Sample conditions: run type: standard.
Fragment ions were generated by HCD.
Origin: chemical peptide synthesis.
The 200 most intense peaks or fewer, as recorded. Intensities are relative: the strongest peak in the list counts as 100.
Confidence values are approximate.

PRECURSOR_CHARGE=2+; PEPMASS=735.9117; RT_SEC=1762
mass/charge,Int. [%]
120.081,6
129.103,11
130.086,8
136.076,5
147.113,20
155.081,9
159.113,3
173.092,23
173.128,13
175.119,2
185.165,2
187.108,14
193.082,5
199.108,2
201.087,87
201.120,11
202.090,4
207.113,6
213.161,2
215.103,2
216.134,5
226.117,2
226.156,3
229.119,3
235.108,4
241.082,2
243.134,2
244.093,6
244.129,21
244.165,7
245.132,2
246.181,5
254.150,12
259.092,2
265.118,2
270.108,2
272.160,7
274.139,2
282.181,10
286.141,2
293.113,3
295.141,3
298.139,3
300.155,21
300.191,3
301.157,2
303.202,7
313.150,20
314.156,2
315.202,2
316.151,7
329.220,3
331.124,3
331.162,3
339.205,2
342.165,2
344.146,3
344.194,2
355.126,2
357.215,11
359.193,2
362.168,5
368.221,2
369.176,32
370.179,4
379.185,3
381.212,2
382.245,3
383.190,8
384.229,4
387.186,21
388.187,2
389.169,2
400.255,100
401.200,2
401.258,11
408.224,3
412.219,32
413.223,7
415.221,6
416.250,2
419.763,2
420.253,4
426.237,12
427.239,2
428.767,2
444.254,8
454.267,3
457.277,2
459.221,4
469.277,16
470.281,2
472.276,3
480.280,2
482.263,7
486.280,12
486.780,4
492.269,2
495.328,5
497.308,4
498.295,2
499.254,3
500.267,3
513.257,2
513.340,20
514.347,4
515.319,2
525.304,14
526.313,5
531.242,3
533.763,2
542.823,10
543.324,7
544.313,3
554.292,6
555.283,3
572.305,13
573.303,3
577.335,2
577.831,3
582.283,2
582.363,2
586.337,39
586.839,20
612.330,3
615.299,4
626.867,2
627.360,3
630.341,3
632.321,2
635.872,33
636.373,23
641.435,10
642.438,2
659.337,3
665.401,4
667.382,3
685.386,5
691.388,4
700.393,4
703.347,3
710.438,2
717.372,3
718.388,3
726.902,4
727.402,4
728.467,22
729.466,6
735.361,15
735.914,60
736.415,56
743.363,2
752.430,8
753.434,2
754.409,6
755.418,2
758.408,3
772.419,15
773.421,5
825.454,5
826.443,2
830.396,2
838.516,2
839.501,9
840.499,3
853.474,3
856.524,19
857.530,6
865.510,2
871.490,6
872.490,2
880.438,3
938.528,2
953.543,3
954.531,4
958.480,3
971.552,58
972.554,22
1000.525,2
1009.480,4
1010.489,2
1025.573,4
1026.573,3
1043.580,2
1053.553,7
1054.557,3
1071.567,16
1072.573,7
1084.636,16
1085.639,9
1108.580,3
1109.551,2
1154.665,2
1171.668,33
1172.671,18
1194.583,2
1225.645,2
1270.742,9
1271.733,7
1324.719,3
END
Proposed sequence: AEVSIDQSKLPGVK
ID confidence: 0.99
Alternatives: -
PTMs: none
Elemental formula: C64H111N17O22
Calculated mass: 1469.8090 Da
Mass error: -0.1 ppm
Share of listed intensity explained: 69%
Bonds covered: 13 of 13
Neutral mass: 1469.809 Da
Stretches of unproven order: none
Fragment ions: 129.103 -> y1-H2O, 130.086 -> y1-NH3, 147.113 -> y1, 155.081 -> int. PG, 159.113 -> int. VS-CO, 173.092 -> a2, 187.108 -> int. VS, 201.087 -> b2, 202.090 -> b2 13C, 216.134 -> int. SK, 229.119 -> int. EV, 244.093 -> int. DQ, 246.181 -> y2, 254.150 -> int. PGV, 272.160 -> a3, 282.181 -> int. VSI-H2O, 298.139 -> int. EVS-H2O, 300.155 -> b3, 300.191 -> int. VSI, 301.157 -> b3 13C, 303.202 -> y3, 316.151 -> int. EVS, 329.220 -> int. SKL, 331.124 -> int. DQS, 344.194 -> int. QSK, 359.193 -> a4, 369.176 -> b4-H2O, 370.179 -> b4-H2O 13C, 382.245 -> y4-H2O, 387.186 -> b4, 388.187 -> b4 13C, 400.255 -> y4, 401.258 -> y4 13C, 415.221 -> int. VSID, 419.763 -> y8-H2O(2+), 420.253 -> y8-NH3(2+), 428.767 -> y8(2+), 457.277 -> int. QSKL, 459.221 -> int. DQSK, 472.276 -> a5, 482.263 -> b5-H2O, 486.280 -> y9(2+), 486.780 -> y9(2+) 13C, 500.267 -> b5, 513.340 -> y5, 514.347 -> y5 13C, 542.823 -> y10(2+), 543.324 -> y10(2+) 13C, 577.335 -> y11-H2O(2+), 586.337 -> y11(2+), 586.839 -> y11(2+) 13C, 615.299 -> b6, 626.867 -> y12-H2O(2+), 627.360 -> y12-NH3(2+), 635.872 -> y12(2+), 636.373 -> y12(2+) 13C, 641.435 -> y6, 642.438 -> y6 13C, 691.388 -> y13-H2O(2+), 700.393 -> y13(2+), 726.902 -> precursor-H2O(2+), 727.402 -> precursor-NH3(2+), 728.467 -> y7, 729.466 -> y7 13C, 735.914 -> precursor(2+), 736.415 -> precursor(2+) 13C, 743.363 -> b7, 830.396 -> b8, 838.516 -> y8-H2O, 839.501 -> y8-NH3, 840.499 -> y8-NH3 13C, 856.524 -> y8, 857.530 -> y8 13C, 953.543 -> y9-H2O, 954.531 -> y9-NH3, 958.480 -> b9, 971.552 -> y9, 972.554 -> y9 13C, 1043.580 -> a10, 1053.553 -> b10-H2O, 1054.557 -> b10-H2O 13C, 1071.567 -> b10, 1072.573 -> b10 13C, 1084.636 -> y10, 1085.639 -> y10 13C, 1171.668 -> y11, 1172.671 -> y11 13C, 1225.645 -> b12, 1270.742 -> y12, 1324.719 -> b13